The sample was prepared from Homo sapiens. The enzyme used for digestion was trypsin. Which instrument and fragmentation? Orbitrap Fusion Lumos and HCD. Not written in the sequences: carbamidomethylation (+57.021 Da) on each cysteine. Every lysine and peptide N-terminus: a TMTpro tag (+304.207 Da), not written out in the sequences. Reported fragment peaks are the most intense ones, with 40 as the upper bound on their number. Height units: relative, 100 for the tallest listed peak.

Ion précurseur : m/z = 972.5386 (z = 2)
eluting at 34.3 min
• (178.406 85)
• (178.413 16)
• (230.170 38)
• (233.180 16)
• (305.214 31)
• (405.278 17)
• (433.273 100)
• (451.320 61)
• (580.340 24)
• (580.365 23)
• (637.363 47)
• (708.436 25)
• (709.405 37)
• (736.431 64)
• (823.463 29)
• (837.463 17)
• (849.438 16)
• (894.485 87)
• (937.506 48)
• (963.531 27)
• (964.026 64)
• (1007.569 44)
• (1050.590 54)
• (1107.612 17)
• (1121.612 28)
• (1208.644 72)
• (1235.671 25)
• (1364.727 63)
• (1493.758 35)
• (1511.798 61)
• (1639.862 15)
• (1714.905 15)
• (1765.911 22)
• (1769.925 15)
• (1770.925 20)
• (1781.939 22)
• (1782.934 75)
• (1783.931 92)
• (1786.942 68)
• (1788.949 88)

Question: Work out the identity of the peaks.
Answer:
m/z 451.320: y1+
m/z 580.365: y2+
m/z 709.405: y3+
m/z 837.463: y4+
m/z 894.485: y5+
m/z 1007.569: y6+
m/z 1121.612: y7+
m/z 1208.644: y8+
m/z 1511.798: y11+
m/z 433.273: b1+
m/z 580.340: b2+
m/z 637.363: b3+
m/z 736.431: b4+
m/z 823.463: b5+
m/z 937.506: b6+
m/z 1050.590: b7+
m/z 1107.612: b8+
m/z 1235.671: b9+
m/z 1493.758: b11+
m/z 405.278: a1+
m/z 708.436: a4+
m/z 963.531: precursor-H2O++
m/z 964.026: precursor-NH3++
m/z 305.214: whole tag

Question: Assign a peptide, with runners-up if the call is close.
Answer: QFGVSNLGQEEK (prob. 99%)

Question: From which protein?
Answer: Nuclear pore complex protein Nup153 (NUP153, P49790), residues 999 to 1010.

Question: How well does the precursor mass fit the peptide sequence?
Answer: theoretical_mz=972.5377; error=+0.9 ppm.

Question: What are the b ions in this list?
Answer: b1, b2, b3, b4, b5, b6, b7, b8, b9 and b11.

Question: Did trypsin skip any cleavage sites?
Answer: None present.